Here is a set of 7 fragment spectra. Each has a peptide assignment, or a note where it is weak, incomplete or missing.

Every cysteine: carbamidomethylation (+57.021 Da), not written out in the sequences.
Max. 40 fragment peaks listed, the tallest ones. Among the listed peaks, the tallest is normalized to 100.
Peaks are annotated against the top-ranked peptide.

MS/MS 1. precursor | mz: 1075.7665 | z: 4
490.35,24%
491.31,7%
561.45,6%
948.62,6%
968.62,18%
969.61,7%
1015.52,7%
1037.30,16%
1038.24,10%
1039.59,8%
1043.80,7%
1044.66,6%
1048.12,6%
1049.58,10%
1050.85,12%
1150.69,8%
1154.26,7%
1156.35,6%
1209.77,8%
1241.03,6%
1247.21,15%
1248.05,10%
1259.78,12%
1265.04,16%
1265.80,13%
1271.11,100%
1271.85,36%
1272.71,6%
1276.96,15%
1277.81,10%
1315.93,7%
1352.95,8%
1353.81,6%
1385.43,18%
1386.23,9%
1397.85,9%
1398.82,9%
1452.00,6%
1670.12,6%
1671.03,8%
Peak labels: [(490.35, "y4"), (491.31, "y4 13C"), (561.45, "y5"), (968.62, "b26³⁺"), (1015.52, "b9"), (1043.80, "y27³⁺"), (1049.58, "y9"), (1050.85, "b28³⁺"), (1150.69, "y10"), (1154.26, "b20²⁺"), (1247.21, "b33³⁺"), (1276.96, "y34³⁺"), (1315.93, "b23²⁺"), (1352.95, "y36³⁺"), (1385.43, "b37³⁺"), (1397.85, "y12 or b13-NH3"), (1452.00, "b26²⁺")]
Interpretation: DKDIPTFVVGVNEGDYKHEYPIISNASCTTNCLAPFVK at M+1 [75%]; alternatively DKDIPTFVVGVN(+0.98)EGDYKHEYPIISNASCTTNCLAPFVK [5%]; alternatively none of these [20%]

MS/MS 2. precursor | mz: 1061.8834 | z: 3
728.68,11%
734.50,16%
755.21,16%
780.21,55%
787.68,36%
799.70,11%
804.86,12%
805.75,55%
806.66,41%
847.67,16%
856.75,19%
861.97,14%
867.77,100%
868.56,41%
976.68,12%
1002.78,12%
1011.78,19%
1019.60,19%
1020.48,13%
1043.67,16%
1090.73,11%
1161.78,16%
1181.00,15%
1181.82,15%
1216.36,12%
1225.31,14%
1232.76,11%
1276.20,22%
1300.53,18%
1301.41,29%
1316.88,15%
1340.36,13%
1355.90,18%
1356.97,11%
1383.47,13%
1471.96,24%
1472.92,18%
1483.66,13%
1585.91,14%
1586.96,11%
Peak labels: [(728.68, "b17²⁺"), (734.50, "y8"), (755.21, "b18-H2O²⁺"), (799.70, "b19²⁺"), (847.67, "y9 or b20-H2O²⁺"), (856.75, "b20²⁺"), (1011.78, "b24²⁺"), (1019.60, "y11"), (1020.48, "y11 13C"), (1090.73, "y12"), (1161.78, "y13"), (1216.36, "b29-H2O²⁺"), (1225.31, "b29²⁺"), (1232.76, "y14"), (1383.47, "b33²⁺"), (1471.96, "y17"), (1472.92, "y17 13C"), (1483.66, "b35²⁺"), (1585.91, "y18"), (1586.96, "y18 13C")]
Interpretation: SAPPQHAPAAATAAAAAAANPAAAAAATITGASTVAK at M+1 [60%]; alternatively SAPPQHAPAAATAAAAAAAN(+0.98)PAAAAAATITGASTVAK [15%]; alternatively SAPPQ(+0.98)HAPAAATAAAAAAANPAAAAAATITGASTVAK [10%]
The 1 Da shift has two readings: isotope or deamidation.
Protein match: Wbp11/ELF5/Saf1 N-terminal domain-containing protein (CHLRE_07g348700v5, A0A2K3DL45)

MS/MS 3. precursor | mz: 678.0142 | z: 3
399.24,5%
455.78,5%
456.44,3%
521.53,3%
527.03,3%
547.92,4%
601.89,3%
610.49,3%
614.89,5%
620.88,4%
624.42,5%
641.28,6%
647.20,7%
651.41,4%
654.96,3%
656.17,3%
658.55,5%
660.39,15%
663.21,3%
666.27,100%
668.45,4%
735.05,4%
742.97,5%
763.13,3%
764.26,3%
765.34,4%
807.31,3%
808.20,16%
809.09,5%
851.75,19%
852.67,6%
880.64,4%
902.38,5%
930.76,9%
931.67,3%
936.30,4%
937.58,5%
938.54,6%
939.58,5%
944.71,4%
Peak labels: [(660.39, "b7-NH3"), (808.20, "y14²⁺"), (851.75, "y15²⁺"), (930.76, "y17²⁺")]
Interpretation: GNGTSM(+15.99)ISLIMPPKDQVAR at M+1 [40%]; alternatively GNGTSMISLIM(+15.99)PPKDQVAR at M+1 [25%]; alternatively none of these [35%]
The doubt is over which residue is modified.

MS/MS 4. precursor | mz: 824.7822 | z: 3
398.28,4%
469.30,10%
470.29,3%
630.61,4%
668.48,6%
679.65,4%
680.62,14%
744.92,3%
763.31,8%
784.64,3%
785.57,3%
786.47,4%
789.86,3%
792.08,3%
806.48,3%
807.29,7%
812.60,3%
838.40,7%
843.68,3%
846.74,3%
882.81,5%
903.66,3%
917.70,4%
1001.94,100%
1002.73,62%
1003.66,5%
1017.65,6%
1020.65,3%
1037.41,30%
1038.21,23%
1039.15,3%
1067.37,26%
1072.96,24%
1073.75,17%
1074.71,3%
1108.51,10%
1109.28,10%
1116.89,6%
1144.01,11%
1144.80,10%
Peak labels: [(469.30, "b6"), (470.29, "b6 13C"), (846.74, "y15²⁺"), (917.70, "y17²⁺"), (1001.94, "y19²⁺"), (1020.65, "y8"), (1037.41, "y20²⁺"), (1072.96, "y21²⁺"), (1108.51, "y22²⁺"), (1144.01, "y23²⁺")]
Interpretation: ALAAAAPAAAADLDSGLYVVGWLKR at M+2 [90%]
Backbone bonds with an ion: 8 of 24
Protein match: NADPH:adrenodoxin oxidoreductase, mitochondrial (CHLRE_13g562550v5, A0A2K3CZ17)

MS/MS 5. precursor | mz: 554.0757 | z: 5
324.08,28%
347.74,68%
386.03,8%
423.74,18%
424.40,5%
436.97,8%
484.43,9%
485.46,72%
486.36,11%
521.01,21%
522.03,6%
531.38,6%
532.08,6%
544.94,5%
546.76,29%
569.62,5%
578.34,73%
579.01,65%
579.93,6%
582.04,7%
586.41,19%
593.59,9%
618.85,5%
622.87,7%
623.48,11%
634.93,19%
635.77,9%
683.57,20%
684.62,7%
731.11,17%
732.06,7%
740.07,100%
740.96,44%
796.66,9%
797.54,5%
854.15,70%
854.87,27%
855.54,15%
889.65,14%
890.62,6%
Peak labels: [(423.74, "y11³⁺"), (436.97, "y7²⁺"), (485.46, "y8²⁺"), (521.01, "y9²⁺"), (578.34, "y10²⁺"), (634.93, "y11²⁺"), (740.07, "b11-H2O²⁺"), (854.15, "b13-H2O²⁺"), (855.54, "y7-NH3"), (889.65, "b14-H2O²⁺")]
Interpretation: EFFTDRWHYTIIDAPGHRDFIK at M+2 [90%]
Backbone bonds with an ion: 5 of 21

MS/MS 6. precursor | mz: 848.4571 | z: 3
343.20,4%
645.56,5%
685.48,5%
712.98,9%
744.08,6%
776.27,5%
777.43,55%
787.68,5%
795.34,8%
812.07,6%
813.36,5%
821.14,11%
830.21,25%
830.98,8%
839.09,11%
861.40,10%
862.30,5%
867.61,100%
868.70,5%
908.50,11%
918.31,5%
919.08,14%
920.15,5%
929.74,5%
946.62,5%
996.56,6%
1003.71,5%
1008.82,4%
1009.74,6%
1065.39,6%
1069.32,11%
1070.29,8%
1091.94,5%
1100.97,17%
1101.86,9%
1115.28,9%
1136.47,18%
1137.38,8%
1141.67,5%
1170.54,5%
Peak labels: [(343.20, "y3"), (685.48, "y7"), (777.43, "y27³⁺"), (787.68, "b18²⁺"), (929.74, "b22²⁺"), (1008.82, "b24²⁺"), (1100.97, "b26²⁺"), (1136.47, "b27²⁺")]
Interpretation: LVDAHLPVLTASAGGGGGGGGLSALAAPR at M+1 [40%]; alternatively none of these [60%]

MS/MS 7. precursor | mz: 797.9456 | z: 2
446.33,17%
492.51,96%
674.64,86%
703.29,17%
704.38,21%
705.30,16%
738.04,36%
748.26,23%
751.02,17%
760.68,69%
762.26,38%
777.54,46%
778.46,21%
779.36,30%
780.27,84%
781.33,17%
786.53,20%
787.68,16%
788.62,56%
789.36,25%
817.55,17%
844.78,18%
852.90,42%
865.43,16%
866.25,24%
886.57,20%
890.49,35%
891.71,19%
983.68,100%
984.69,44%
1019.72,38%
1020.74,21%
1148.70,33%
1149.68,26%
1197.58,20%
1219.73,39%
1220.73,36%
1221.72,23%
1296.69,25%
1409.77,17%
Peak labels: [(446.33, "b4"), (674.64, "y12²⁺"), (704.38, "b6"), (748.26, "y13²⁺"), (777.54, "y7"), (778.46, "y7 13C"), (788.62, "prec-H2O²⁺"), (817.55, "b7"), (886.57, "b8-H2O"), (890.49, "y8"), (1019.72, "y9"), (1020.74, "y9 13C"), (1148.70, "y10"), (1149.68, "y10 13C"), (1219.73, "y11"), (1220.73, "y11 13C"), (1221.72, "b11")]
Interpretation: VFKAEEISSMVLIK at M+1 [99%]
Backbone bonds with an ion: 8 of 13

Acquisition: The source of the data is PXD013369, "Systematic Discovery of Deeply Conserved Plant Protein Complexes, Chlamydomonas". The sample originates from Chlamydomonas reinhardtii. Experimental condition: run type: fraction series; strain: UTEX 2337 (cell wall-less); material: whole cells; extract: nuclear extract (CelLytic PN kit); method: size exclusion fractionation (BioSep-SEC-s4000), Orbitrap Fusion; fraction: 34. Digestion of the proteins employed trypsin. Low-resolution MS/MS; allow 0.5 m/z on fragment masses.